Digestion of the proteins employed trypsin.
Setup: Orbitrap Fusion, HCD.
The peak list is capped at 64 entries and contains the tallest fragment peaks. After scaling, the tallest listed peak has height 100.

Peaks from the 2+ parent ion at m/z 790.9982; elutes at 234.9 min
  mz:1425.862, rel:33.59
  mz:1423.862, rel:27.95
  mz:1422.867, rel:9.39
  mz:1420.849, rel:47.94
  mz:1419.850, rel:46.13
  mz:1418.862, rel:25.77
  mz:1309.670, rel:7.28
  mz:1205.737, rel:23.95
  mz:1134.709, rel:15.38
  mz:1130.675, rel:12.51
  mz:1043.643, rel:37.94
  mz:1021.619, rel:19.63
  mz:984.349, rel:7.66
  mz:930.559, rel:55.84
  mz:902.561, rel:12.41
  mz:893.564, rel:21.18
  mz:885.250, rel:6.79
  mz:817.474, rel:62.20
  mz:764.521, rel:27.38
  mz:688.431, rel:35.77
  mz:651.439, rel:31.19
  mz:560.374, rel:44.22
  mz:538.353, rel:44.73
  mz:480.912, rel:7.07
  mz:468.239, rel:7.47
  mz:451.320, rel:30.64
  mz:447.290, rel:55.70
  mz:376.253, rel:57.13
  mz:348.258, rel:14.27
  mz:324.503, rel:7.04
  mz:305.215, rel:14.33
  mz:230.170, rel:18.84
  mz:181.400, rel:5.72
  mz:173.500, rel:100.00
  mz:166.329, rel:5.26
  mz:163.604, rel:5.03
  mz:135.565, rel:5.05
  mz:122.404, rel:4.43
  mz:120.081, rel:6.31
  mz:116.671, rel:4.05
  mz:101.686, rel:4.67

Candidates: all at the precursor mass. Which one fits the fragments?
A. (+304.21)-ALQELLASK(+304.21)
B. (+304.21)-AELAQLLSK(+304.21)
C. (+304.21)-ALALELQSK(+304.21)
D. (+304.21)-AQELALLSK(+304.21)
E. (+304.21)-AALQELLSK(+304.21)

Answer: E
The number of matched b and y ions is 6 for A, 10 for B, 8 for C, 10 for D and 16 for E.

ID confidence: 99%
Marked peaks: 305.215: intact tag; 348.258: a1; 376.253: b1; 447.290: b2; 451.320: y1; 538.353: y2; 560.374: b3; 651.439: y3; 688.431: b4; 764.521: y4; 817.474: b5; 893.564: y5; 902.561: a6; 930.559: b6; 1021.619: y6; 1043.643: b7; 1130.675: b8; 1134.709: y7; 1205.737: y8